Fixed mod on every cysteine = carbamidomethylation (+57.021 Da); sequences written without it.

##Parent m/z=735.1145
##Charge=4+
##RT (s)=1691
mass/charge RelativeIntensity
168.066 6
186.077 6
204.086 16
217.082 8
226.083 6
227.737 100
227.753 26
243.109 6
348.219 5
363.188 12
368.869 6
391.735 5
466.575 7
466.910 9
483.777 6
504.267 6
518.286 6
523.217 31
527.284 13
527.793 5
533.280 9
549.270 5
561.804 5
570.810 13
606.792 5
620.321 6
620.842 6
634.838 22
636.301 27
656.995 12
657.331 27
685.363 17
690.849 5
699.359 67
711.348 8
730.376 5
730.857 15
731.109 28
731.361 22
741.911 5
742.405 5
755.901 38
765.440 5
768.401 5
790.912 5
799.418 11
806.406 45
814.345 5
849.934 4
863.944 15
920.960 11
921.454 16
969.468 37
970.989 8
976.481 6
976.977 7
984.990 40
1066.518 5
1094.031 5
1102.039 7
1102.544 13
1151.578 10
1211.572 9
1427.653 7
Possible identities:
1. RRPVSVSPSSSQEISENQYAVICSEK (confident)
Bond coverage: 16 of 25
Observed mass: 2936.429 Da
Order taken from the database: R1-V6, P8-S9, S24-K26
Fragment ions: 699.359 = b13^2, 806.406 = y7, 984.990 = b18^2, 755.901 = b14^2, 969.468 = y8, 523.217 = y4, 731.109 = precursor-NH3^4 M+1, 636.301 = y5, 657.331 = b18^3 M+1, 634.838 = b12^2, 731.361 = precursor-NH3^4 M+2, 921.454 = b17^2 M+1, 863.944 = b16^2, 730.857 = precursor-NH3^4, 570.810 = b11^2, 1102.544 = b20^2 M+1, 363.188 = y3, 656.995 = b18^3, 920.960 = b17^2, 799.418 = b15^2, 1151.578 = b21^2, 533.280 = b15^3, 466.910 = b13^3 M+1, 1211.572 = y10, 217.082 = internal-SE, 711.348 = b19^3, 976.977 = b18-NH3^2 M+1, 1427.653 = y12, 466.575 = b13^3, 1102.039 = b20^2, 518.286 = b10-H2O^2, 504.267 = b14^3, 483.777 = b9^2, 243.109 = internal-NQ, 976.481 = b18-NH3^2, 765.440 = b7-NH3, 1066.518 = b19^2, 348.219 = b6^2, 690.849 = b13-NH3^2, 391.735 = b7^2, 549.270 = y9^2, 561.804 = b11-H2O^2

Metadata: Digestion of the proteins employed trypsin. Ion dissociation was performed by HCD.